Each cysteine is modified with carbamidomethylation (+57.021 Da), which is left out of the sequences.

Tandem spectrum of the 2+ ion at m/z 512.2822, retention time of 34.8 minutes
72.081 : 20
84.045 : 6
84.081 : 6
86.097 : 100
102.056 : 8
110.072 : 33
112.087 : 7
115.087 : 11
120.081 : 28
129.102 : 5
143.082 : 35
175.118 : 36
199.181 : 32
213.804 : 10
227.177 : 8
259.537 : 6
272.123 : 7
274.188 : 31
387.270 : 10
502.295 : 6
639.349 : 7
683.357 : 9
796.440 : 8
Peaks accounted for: 175.118 -> y1 +R, 274.188 -> y2 +V, 387.270 -> y3 +L, 502.295 -> y4 +D, 639.349 -> y5 +H, 143.082 -> b2 +AA, 272.123 -> b3 +E, 115.087 -> a2, 72.081 -> imm V, 84.045 -> imm E-H2O, 86.097 -> imm L/I, 102.056 -> imm E, 110.072 -> imm H, 112.087 -> imm R-NH3
Putative peptide: AAELHDLVR (prob. 99%)
Formula: C44H74N14O14
Monoisotopic mass: 1022.5509 Da
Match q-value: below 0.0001
Neutral mass: 1022.550 Da

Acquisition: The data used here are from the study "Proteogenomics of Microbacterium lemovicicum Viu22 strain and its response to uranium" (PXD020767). Taxonomy: Microbacterium sp. LEw-1055. For digestion, trypsin was used. The measurements were made on Q Exactive HF.